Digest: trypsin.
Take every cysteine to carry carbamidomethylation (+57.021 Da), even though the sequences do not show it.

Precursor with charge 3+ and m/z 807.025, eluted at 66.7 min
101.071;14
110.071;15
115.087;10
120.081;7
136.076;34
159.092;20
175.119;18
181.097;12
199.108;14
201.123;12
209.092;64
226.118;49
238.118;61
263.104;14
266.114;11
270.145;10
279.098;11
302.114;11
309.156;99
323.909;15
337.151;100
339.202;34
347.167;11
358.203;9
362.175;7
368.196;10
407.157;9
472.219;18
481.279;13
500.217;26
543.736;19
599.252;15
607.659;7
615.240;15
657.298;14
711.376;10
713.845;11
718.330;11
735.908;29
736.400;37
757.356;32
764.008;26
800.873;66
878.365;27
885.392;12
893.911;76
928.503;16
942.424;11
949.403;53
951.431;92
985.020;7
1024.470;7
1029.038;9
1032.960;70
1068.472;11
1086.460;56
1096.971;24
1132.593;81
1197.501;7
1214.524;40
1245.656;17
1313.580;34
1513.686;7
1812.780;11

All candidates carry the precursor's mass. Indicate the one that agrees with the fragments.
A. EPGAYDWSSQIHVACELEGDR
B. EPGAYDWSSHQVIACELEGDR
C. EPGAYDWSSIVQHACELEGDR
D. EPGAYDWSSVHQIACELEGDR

(C)

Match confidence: secure
Marked peaks:
ion	m/z
b4-H2O	337.151
y16++	951.431
y15++	893.911
y17++	1032.960
y14++	800.873
b2-H2O	209.092
y9	1086.460
y8	949.403
int(PGA)	226.118
y10	1214.524
imm. Y	136.076
y11	1313.580
y13++	757.356
y7	878.365
b5-H2O	500.217
y20+++	764.008
y19++	1096.971
imm. W	159.092
y9++	543.736
y1	175.119
imm. H	110.071
b6-H2O	615.240
y10-NH3++	599.252
a2	199.108
y11++	657.298
imm. Q	101.071
y15-NH3++	885.392
int(SI)	201.123
y16-H2O++	942.424
y6	718.330
b3-H2O	266.114
int(DW)	302.114
int(YD)	279.098
b16-H2O	1812.780
y18++	1068.472
y3	347.167
y12++	713.845
int(GAYD)	407.157
y10-NH3	1197.501
y13	1513.686